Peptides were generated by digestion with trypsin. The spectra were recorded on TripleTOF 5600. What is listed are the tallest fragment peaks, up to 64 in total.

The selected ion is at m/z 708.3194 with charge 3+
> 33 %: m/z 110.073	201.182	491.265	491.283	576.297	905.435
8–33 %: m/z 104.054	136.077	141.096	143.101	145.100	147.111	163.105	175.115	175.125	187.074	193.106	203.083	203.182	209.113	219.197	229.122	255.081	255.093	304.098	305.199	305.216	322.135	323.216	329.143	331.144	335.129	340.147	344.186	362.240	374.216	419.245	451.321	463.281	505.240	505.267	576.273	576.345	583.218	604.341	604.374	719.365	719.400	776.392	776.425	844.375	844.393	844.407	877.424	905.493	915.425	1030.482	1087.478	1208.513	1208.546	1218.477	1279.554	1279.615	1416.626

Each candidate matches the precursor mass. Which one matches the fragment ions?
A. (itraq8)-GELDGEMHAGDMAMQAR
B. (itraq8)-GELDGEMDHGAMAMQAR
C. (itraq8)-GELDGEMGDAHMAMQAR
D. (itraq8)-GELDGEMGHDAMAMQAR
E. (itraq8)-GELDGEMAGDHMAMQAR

C, i.e. (itraq8)-GELDGEMGDAHMAMQAR. Matches among the b and y ions: 8 for A, 8 for B, 12 for C, 8 for D and 10 for E.

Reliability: almost certain, 99%
Assigned peaks: 104.054 [immonium M], 110.073 [immonium H], 304.098 [MGD internal], 305.216 [intact tag], 331.144 [AMQ internal], 340.147 [AHM internal], 362.240 [b(1)], 374.216 [y(3)], 463.281 [a(2)], 491.283 [b(2)], 576.297 [y(5)], 719.400 [b(4)], 844.393 [y(7)], 905.435 [b(6)], 915.425 [y(8)], 1087.478 [y(10)], 1208.546 [b(9)], 1279.554 [b(10)], 1416.626 [b(11)]